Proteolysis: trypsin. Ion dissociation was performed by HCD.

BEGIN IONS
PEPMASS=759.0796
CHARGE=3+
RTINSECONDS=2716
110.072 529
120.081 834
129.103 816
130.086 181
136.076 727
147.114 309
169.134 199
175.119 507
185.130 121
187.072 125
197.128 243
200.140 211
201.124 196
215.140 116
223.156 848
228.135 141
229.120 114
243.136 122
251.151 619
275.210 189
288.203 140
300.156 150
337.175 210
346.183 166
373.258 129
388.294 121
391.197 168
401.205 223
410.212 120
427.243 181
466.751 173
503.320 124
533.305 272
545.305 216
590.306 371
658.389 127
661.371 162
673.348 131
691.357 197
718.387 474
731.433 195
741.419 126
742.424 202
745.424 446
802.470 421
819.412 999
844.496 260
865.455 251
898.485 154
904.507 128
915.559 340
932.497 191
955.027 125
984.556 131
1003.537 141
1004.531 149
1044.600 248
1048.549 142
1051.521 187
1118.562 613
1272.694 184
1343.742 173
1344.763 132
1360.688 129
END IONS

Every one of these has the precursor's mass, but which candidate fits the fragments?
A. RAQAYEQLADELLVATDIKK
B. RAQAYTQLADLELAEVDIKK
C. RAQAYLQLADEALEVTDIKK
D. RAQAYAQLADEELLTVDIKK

Answer: B

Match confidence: near certain, 99%
Identified fragments:
147.11	y1
275.21	y2
388.29	y3
503.32	y4
731.43	y6
802.47	y7
915.56	y8
1044.60	y9
1272.69	y11
1343.74	y12
427.24	b4
590.31	b5
691.36	b6
346.18	b6++
819.41	b7
410.21	b7++
932.50	b8
466.75	b8++
1003.54	b9
1118.56	b10
1360.69	b12
129.10	y1-H2O
130.09	y1-NH3
673.35	b6-H2O
337.18	b6-H2O++
401.21	b7-H2O++
904.51	a8
185.13	int. LA
187.07	int. AD
201.12	int. DL-CO
215.14	int. LE-CO
229.12	int. DL
243.14	int. LE
300.16	int. LAD
136.08	Imm-Y
Likely co-fragmented peptide: NLYIM[+15.9949]EDAEEGEFGQGTVTR, 3+, precursor 759.01. Ions: y1 175.12, b2 228.14, b3 391.20, y5 533.31, y7 718.39, y8 865.46, y10 1051.52